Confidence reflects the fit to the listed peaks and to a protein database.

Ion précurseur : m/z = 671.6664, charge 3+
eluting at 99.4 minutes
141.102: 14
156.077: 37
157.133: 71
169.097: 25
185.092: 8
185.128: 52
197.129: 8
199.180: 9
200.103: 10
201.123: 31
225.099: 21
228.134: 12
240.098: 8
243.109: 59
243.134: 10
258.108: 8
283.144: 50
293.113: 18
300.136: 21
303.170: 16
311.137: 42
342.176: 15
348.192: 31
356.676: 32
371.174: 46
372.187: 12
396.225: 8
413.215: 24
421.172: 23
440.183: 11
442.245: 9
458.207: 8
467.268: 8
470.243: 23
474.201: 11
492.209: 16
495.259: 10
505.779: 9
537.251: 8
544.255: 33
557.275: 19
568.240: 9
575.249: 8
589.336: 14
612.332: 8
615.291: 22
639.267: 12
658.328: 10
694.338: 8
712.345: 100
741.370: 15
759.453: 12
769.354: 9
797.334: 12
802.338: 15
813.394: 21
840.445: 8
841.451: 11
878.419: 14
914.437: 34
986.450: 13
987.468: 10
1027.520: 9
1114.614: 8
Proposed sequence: ALYFYEQAITTPAMAVSH
Confidence in the match: 99%
Modifications: none
Formula: C93H137N21O27S
Precursor error: +3.0 ppm
Intensity explained: 77%
Backbone bonds with an ion: 14 of 17
Protein match: COP9 signalosome complex subunit 3 (COPS3, Q9UNS2)
Location: 201-218
Organism: Homo sapiens
Observed mass: 2011.977 Da
Residues whose order the peaks leave open: A1-L2, E6-A8
Annotated peaks:
| m/z | ion |
|---|---|
| 156.077 | y1+ |
| 243.109 | y2+ |
| 342.176 | y3+ |
| 413.215 | y4+ |
| 544.255 | y5+ |
| 615.291 | y6+ |
| 712.345 | y7+ |
| 356.676 | y7++ |
| 813.394 | y8+ |
| 914.437 | y9+ |
| 1027.520 | y10+ |
| 185.128 | b2+ |
| 348.192 | b3+ |
| 495.259 | b4+ |
| 658.328 | b5+ |
| 986.450 | b8+ |
| 225.099 | y2-H2O+ |
| 694.338 | y7-H2O+ |
| 769.354 | b6-H2O+ |
| 157.133 | a2+ |
| 467.268 | a4+ |
| 141.102 | internal PA-CO |
| 169.097 | internal PA |
| 200.103 | internal QA |
| 240.098 | internal EQ-H2O |
| 258.108 | internal EQ |
| 283.144 | internal YF-CO |
| 293.113 | internal YE |
| 300.136 | internal PAM |
| 311.137 | internal YF |
| 371.174 | internal PAMA |
| 421.172 | internal YEQ |
| 440.183 | internal FYE |
| 470.243 | internal PAMAV |
| 474.201 | internal YFY |
| 492.209 | internal YEQA |
| 557.275 | internal PAMAVS |
| 568.240 | internal FYEQ |

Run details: The sample under study is from Homo sapiens. Sample conditions: material: cultured cells; fraction: HILIC fraction 7. Fragmentation technique: HCD.